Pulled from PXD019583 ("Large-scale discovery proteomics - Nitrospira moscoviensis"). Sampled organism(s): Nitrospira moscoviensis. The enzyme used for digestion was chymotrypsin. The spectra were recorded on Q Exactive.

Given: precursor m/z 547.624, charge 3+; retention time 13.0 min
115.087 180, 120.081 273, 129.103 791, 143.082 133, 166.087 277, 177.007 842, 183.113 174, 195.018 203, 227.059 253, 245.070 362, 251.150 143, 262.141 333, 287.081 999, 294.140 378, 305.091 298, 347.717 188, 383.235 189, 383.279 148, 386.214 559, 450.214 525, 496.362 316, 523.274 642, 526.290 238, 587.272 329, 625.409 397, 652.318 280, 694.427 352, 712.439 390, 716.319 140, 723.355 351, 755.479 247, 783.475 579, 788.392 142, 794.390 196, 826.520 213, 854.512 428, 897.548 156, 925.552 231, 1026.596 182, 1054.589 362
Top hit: RILLESAAAEHGARM[+15.9949]
Match confidence: 99%
Competing matches: none
Modified residues: oxidation on M15
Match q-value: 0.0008
Taxon: Nitrospira moscoviensis
Precursor neutral mass: 1639.850 Da
Order not shown by the fragments: R1-L3, G12-M15
Annotated peaks: y4 at 450.214, y5 at 587.272, y5++ at 294.140, y6 at 716.319, b3 at 383.279, b4 at 496.362, b5 at 625.409, b6 at 712.439, b7 at 783.475, b8 at 854.512, b9 at 925.552, b10 at 1054.589, y4-CH4SO at 386.214, y5-CH4SO at 523.274, y5-CH4SO++ at 262.141, y6-CH4SO at 652.318, y7-CH4SO at 723.355, y8-CH4SO at 794.390, b6-H2O at 694.427, b6-H2O++ at 347.717, b7-H2O++ at 383.235, a7 at 755.479, a8 at 826.520, a10 at 1026.596, p-CH4SO+++ at 526.290